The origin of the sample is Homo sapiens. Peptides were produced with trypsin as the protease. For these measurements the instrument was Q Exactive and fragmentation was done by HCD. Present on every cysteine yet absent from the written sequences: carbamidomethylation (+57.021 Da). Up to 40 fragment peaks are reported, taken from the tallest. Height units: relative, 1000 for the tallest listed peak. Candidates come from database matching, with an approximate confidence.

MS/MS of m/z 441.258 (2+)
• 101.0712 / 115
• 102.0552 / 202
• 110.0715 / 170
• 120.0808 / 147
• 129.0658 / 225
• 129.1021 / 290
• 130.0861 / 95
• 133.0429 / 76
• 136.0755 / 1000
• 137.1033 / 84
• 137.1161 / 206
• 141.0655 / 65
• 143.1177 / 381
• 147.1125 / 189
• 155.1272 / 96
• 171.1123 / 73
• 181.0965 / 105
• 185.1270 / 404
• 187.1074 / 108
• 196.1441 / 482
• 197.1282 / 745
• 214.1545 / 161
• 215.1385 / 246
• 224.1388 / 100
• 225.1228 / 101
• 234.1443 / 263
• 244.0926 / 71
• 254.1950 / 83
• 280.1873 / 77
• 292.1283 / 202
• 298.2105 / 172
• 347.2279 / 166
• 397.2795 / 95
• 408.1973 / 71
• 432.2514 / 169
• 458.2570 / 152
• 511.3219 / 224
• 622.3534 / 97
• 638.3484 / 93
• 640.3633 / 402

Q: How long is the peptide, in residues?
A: The peptide has 7 residues.

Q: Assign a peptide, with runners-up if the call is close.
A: QIENVLR(+10)
Estimated probability: 99%

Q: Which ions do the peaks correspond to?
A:
ion	m/z
y(1)	185.13
y(5)	640.36
y(4)	511.32
imm(E)	102.06
y(2)	298.21
precursor-H2O 2+	432.25
a(2)	214.15
a(1)	101.07
b(2)-NH3	225.12
b(2)-H2O	224.14
y(5)-H2O	622.35
y(3)	397.28

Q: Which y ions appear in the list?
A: y1, y2, y3, y4 and y5.

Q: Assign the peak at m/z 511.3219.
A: You are looking at y(4) at m/z 511.3219, which corresponds to the last 4 residues (NVLR), charge 1+.